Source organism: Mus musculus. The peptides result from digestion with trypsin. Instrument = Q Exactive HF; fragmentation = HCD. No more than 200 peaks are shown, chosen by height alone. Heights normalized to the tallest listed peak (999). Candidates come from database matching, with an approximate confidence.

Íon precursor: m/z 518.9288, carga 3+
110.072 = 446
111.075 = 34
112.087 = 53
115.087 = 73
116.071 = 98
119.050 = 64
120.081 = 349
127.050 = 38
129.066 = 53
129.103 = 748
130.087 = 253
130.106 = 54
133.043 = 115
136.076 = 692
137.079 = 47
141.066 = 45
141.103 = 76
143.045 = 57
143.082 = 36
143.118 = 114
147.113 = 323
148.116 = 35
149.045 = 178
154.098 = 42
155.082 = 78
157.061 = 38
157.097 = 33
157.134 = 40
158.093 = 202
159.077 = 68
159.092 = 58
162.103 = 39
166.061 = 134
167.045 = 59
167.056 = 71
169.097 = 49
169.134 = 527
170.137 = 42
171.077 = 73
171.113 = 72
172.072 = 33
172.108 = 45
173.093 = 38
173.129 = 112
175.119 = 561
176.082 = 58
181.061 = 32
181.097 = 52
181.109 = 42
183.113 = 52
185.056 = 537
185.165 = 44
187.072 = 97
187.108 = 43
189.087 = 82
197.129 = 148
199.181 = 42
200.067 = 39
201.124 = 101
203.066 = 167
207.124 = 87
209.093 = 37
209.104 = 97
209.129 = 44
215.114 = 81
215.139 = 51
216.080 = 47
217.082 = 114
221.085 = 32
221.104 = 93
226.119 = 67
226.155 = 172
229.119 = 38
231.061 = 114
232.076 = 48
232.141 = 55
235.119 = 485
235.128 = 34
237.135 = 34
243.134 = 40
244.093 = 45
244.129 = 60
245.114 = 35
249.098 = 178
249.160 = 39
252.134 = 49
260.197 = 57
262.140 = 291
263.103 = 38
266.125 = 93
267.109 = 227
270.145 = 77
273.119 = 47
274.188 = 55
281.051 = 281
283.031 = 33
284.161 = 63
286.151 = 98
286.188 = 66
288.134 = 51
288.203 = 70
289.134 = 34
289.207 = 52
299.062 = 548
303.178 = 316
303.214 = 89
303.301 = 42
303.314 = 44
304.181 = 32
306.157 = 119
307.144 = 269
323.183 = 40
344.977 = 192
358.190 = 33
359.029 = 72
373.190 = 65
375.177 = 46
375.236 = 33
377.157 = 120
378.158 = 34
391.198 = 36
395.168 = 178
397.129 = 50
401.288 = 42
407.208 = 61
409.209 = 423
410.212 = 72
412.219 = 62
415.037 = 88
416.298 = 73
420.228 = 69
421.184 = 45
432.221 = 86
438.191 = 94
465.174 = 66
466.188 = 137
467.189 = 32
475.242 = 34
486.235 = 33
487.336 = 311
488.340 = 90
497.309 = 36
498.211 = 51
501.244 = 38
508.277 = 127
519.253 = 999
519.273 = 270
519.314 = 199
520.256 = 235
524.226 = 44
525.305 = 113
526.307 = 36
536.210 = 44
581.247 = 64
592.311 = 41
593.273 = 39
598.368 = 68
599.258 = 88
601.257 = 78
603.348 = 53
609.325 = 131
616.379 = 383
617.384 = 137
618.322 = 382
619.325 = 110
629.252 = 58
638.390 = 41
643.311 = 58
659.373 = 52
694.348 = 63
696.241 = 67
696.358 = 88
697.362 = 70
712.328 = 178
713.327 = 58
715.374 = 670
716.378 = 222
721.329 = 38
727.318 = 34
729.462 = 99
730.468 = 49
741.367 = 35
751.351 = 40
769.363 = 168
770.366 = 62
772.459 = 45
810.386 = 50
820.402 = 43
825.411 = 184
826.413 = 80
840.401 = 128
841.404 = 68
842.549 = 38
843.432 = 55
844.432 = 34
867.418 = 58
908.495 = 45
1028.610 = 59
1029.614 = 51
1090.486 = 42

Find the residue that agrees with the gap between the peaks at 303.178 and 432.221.
Here the gap is 129.043, a match for glutamate (E) with its residue mass of 129.043.

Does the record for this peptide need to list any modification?
None.

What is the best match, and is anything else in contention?
EHQFGLGAPVSEAGR (secure, 99%)

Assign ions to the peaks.
110.072	immonium H
111.075	immonium H iso1
112.087	immonium R-17
120.081	immonium F
158.093	y1-17
175.119	y1
215.114	y2-17
226.119	internal GAP
232.141	y2
249.098	b2-18
267.109	b2
284.161	internal PVS
286.151	y3-17
303.178	y3
358.190	y7(2+)
377.157	b3-18
378.158	b3-18 iso1
395.168	b3
432.221	y4
501.244	y5-18
524.226	b4-18
581.247	b5-18
599.258	b5
618.322	y6
619.325	y6 iso1
715.374	y7
716.378	y7 iso1
741.367	a7
751.351	b7-18
769.363	b7
770.366	b7 iso1
840.401	b8
841.404	b8 iso1
843.432	y9
844.432	y9 iso1
Probably co-isolated: DDPHAC(cam)YSTVFDK (3+), giving y1 147.113, b2 231.061, y2 262.140, y3 409.209, b4 465.174, y4 508.277, b5 536.210, y5 609.325, b6 696.241, y6 696.358, y9 1090.486